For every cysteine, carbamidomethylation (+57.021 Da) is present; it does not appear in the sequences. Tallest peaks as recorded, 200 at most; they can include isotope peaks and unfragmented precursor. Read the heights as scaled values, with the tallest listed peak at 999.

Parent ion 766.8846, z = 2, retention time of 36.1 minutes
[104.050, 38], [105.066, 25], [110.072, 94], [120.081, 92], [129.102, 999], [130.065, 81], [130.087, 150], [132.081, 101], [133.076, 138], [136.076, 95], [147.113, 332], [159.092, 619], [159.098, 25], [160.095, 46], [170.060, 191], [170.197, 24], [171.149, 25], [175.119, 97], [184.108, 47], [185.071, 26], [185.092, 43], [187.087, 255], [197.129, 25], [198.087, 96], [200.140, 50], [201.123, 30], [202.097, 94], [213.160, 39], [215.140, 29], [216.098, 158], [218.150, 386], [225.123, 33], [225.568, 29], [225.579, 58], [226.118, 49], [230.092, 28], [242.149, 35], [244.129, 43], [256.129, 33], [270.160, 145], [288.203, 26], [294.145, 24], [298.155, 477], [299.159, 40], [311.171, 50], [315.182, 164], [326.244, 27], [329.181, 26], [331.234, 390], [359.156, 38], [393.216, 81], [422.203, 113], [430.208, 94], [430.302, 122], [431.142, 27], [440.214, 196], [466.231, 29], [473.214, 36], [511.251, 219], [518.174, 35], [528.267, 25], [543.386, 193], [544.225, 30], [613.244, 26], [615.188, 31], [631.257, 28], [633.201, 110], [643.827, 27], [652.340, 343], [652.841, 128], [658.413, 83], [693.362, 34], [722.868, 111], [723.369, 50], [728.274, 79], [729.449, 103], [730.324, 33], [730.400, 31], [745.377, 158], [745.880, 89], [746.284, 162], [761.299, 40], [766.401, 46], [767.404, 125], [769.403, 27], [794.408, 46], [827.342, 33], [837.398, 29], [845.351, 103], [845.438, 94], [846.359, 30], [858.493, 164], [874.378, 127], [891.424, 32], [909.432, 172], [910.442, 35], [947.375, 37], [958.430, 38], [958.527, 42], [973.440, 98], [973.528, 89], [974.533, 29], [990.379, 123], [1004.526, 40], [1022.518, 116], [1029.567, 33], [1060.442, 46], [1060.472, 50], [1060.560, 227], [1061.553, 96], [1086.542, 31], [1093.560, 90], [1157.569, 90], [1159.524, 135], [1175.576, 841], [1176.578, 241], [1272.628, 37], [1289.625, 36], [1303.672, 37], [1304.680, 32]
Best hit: [-17.0265]-QLSQALDTSNVM[+15.9949]VK, probability 0.90
Formula: C64H109N17O24S; Monoisotopic mass: 1531.7552 Da; Precursor mass error: -0.4 ppm; Intensity explained: 22%; Bond coverage: 8 of 13; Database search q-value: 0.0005; Protein: Inverted formin-2 (Inf2, Q0GNC1); Measured neutral mass: 1531.755 Da; Residues the ladder does not order: Q1-L2, S3-Q4, S9-V11, M12-V13
Labelled peaks: 147.11 y1; 393.22 y3; 693.36 y6; 794.41 y7; 909.43 y8; 1022.52 y9; 1093.56 y10; 225.12 b2; 440.21 b4; 511.25 b5; 129.10 y1-H2O; 130.09 y1-NH3; 845.44 y8-CH4SO; 891.42 y8-H2O; 958.53 y9-CH4SO; 294.15 b3-H2O; 422.20 b4-H2O; 197.13 a2; 910.44 y8 M+1

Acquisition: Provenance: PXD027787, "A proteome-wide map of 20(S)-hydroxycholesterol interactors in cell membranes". Sample source (organism): Mus musculus. The sample: strain: NIH3T3; material: cell lysate; extract: biotinylated 20(S)-hydroxycholesterol probe pulldown. The peptides result from digestion with trypsin. Acquired with HCD fragmentation.